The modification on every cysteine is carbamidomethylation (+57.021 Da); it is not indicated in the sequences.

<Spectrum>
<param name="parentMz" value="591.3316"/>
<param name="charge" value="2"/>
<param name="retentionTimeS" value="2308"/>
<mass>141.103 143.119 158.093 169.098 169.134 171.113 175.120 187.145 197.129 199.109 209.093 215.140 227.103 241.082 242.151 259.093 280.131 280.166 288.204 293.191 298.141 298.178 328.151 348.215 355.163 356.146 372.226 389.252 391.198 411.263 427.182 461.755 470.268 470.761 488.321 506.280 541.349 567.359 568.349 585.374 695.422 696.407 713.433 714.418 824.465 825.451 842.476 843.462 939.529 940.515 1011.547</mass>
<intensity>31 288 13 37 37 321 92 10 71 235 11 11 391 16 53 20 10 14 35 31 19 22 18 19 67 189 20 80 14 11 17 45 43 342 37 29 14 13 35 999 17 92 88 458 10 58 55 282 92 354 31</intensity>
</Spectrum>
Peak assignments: 175.120 -> y1, 288.204 -> y2, 389.252 -> y3, 488.321 -> y4, 585.374 -> y5, 293.191 -> y5++, 714.418 -> y6, 843.462 -> y7, 940.515 -> y8, 470.761 -> y8++, 1011.547 -> y9, 506.280 -> y9++, 171.113 -> b2, 242.151 -> b3, 158.093 -> y1-NH3, 372.226 -> y3-NH3, 567.359 -> y5-H2O, 568.349 -> y5-NH3, 696.407 -> y6-H2O, 825.451 -> y7-H2O, 461.755 -> y8-H2O++, 143.119 -> a2, 141.103 -> int(AP-CO), 169.098 -> int(AP), 169.134 -> int(PV-CO), 187.145 -> int(TL-CO), 197.129 -> int(PV), 199.109 -> int(PE-CO), 209.093 -> int(PE-H2O), 215.140 -> int(TL), 227.103 -> int(PE), 241.082 -> int(EQ[+0.9840]-H2O), 259.093 -> int(EQ[+0.9840]), 280.131 -> int(APE-H2O), 280.166 -> int(PVT-H2O), 298.141 -> int(APE), 298.178 -> int(PVT), 356.146 -> int(PEQ[+0.9840]), 411.263 -> int(PVTL), 427.182 -> int(APEQ[+0.9840])
Possible sequences:
1. GLAPEQ[+0.9840]PVTLR (confidence 0.99)
Modified residues: deamidation on Q6 | Calculated monoisotopic mass: 1180.6452 Da | Precursor mass error: +2.9 ppm | Explained intensity: 92%

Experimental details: The sample comes from Homo sapiens. Proteins were proteolysed with trypsin. Frag. method: HCD.